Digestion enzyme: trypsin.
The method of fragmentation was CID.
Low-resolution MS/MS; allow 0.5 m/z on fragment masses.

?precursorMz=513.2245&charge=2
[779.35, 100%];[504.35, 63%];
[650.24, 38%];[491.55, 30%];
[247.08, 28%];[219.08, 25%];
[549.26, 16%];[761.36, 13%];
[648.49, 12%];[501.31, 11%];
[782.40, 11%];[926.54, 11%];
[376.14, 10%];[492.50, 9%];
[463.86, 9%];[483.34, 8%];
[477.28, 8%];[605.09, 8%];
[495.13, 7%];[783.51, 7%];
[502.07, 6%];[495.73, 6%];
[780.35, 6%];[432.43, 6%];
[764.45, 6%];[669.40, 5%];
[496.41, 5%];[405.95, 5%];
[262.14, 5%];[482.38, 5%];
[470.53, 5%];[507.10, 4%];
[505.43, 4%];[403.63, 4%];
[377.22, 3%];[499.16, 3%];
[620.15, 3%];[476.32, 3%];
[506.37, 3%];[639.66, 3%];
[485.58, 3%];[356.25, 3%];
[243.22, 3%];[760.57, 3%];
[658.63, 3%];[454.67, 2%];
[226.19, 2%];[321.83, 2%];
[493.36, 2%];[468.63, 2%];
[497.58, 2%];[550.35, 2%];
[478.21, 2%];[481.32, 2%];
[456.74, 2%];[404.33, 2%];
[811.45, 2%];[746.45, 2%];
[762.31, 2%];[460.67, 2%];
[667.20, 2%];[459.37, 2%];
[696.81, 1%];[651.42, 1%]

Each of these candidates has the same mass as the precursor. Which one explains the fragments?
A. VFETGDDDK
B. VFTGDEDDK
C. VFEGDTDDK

Answer: A, VFETGDDDK. Matches among the b and y ions: 12 for A, 8 for B and 10 for C.

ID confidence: confident
Marked peaks:
262.14 y2
549.26 y5
650.24 y6
779.35 y7
926.54 y8
463.86 y8++
247.08 b2
376.14 b3
477.28 b4
764.45 b7
761.36 y7-H2O
219.08 a2
504.35 prec-H2O++
478.21 b4 13C
550.35 y5 13C
651.42 y6 13C
780.35 y7 13C